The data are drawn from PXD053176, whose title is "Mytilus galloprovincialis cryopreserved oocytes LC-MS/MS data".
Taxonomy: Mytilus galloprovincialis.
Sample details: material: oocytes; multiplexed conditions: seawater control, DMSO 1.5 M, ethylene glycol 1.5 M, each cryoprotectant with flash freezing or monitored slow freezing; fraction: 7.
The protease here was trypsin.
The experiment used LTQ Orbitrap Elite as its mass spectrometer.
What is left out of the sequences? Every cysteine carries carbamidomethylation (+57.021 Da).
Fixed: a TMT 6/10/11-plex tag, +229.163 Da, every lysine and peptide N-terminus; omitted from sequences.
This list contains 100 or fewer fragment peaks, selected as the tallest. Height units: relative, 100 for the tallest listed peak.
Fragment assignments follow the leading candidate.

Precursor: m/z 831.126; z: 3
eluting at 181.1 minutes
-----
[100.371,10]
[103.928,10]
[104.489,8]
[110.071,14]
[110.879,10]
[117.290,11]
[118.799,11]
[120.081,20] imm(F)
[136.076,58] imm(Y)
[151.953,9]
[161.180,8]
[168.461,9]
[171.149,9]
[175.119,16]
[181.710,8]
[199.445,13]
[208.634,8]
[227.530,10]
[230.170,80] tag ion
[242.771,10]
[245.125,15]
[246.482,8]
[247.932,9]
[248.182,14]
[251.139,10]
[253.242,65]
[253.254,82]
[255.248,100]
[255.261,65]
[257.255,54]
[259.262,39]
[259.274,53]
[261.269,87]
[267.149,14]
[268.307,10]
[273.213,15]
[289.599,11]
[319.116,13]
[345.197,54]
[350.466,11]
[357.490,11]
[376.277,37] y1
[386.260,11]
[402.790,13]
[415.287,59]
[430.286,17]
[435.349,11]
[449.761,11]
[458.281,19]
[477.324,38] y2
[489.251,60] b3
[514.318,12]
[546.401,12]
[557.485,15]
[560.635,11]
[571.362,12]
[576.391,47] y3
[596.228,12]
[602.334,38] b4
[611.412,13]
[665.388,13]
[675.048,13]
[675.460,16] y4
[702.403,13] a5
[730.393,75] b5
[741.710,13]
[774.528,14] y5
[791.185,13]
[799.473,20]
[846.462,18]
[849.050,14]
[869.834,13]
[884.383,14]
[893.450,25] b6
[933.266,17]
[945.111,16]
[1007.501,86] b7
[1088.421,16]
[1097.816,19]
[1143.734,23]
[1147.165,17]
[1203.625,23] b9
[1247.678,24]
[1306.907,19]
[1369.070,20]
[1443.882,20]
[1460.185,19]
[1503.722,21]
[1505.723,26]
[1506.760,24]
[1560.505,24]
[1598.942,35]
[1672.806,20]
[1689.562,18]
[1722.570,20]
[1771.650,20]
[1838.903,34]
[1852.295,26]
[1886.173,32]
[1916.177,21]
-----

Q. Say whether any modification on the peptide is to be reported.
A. No, none to report.

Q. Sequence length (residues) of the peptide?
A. Residues: 18.

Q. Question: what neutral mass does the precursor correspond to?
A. It comes to 2490.356 Da, via (m/z − 1.00728) × 3.

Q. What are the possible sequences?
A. GSDIQYNPVFFGYVVVTK 99%

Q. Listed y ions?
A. y1, y2, y3, y4 and y5.

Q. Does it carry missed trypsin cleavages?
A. Zero.